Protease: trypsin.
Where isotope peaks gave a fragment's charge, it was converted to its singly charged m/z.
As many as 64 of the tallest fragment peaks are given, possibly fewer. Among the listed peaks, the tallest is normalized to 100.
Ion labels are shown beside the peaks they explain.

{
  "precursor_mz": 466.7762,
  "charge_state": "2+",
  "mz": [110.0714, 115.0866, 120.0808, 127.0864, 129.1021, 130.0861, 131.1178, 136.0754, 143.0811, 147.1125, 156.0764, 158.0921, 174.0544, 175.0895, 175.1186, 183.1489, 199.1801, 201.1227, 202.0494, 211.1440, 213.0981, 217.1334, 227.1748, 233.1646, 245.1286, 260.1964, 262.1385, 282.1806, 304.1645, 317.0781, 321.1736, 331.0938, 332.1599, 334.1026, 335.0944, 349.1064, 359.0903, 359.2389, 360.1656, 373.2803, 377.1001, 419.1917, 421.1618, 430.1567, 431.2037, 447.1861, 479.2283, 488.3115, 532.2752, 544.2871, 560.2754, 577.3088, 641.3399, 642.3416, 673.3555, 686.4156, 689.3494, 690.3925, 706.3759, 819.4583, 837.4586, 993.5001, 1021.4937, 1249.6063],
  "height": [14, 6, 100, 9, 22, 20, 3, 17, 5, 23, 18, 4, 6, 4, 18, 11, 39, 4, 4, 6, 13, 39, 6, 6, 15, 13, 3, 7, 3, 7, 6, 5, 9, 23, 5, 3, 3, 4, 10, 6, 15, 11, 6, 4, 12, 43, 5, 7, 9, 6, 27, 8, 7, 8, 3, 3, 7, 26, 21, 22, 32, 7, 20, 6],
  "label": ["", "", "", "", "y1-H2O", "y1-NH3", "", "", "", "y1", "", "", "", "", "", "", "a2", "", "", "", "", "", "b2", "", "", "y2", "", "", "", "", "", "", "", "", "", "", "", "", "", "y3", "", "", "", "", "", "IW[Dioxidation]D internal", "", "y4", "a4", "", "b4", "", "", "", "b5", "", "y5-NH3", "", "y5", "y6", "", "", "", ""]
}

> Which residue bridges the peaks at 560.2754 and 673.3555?
The observed gap, 113.0801, agrees with the residue mass of leucine or isoleucine (L/I), 113.0841.

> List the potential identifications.
IIW[Dioxidation]DLIK
Confidence: fairly confident

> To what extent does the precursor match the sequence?
Since the calculated m/z is 466.7762, the error works out to 0.0 ppm.

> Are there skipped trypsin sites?
None were missed.

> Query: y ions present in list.
y1, y2, y3, y4, y5 and y6.

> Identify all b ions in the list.
b2, b4 and b5.